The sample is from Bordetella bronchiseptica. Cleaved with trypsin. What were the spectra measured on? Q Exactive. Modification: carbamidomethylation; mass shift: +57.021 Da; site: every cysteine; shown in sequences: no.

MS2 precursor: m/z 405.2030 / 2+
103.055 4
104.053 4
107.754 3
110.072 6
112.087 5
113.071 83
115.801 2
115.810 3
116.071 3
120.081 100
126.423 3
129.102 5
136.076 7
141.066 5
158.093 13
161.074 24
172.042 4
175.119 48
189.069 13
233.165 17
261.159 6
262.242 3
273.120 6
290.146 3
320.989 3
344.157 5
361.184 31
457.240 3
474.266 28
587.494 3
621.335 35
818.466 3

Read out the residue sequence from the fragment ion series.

With m/z 405.2030 and charge 2+, the precursor has a neutral mass of 808.391 Da.

y-ion series, C-terminus onward, starting at 19.018 (water plus a proton):
y1 175.119: +156.101 = R
y2 290.146: +115.027 = D
y3 361.184: +71.038 = A
y4 474.266: +113.082 = L/I
y5 621.335: +147.069 = F
Subtracting the last y ion from MH+: 188.06 = possibly G + M, or S + T (order not shown)

Result: [gap 188.06]FLADR, incomplete where a mass is shown. Each L may be isoleucine.

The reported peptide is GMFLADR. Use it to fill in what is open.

188.06 Da is GM, whose residues add up to 188.062.
Its calculated mass is 808.390 Da, and the precursor gives 808.391.

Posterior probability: 0.99
Fragment annotation:
104.053 immonium M
112.087 immonium R-NH3
120.081 immonium F
158.093 y1-NH3
161.074 a2
175.119 y1
189.069 b2
233.165 int(FL-CO)
261.159 int(FL)
273.120 y2-NH3
290.146 y2
344.157 y3-NH3
361.184 y3
457.240 y4-NH3
474.266 y4
621.335 y5